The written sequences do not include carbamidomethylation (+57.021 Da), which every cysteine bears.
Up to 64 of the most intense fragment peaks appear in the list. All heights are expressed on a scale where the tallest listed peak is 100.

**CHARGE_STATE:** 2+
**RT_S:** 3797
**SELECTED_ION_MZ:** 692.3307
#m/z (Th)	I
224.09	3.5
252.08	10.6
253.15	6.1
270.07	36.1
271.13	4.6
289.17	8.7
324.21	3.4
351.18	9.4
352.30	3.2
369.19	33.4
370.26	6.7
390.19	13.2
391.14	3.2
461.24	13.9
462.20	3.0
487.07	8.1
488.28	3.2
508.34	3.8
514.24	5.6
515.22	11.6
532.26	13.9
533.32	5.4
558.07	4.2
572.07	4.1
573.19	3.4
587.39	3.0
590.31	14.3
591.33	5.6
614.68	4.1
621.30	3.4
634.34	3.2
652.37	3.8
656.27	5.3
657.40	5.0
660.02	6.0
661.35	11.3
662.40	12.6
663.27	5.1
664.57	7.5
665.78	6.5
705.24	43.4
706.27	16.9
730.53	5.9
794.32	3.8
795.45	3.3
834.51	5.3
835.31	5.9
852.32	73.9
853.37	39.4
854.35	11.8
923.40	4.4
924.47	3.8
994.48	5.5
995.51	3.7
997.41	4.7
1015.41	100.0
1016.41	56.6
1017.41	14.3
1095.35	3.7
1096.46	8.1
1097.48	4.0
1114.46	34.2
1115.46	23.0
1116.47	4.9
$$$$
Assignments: no assignments
Candidates: no reliable match
Precursor neutral mass: 1382.647 Da

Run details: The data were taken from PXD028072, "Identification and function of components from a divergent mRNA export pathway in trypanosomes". Species: Trypanosoma cruzi Dm28c. Experimental condition: strain: Dm28c; genotype: wild type. Digested with trypsin. Spectra from LTQ Orbitrap XL ETD. The fragment scans are low resolution (about ±0.5 m/z).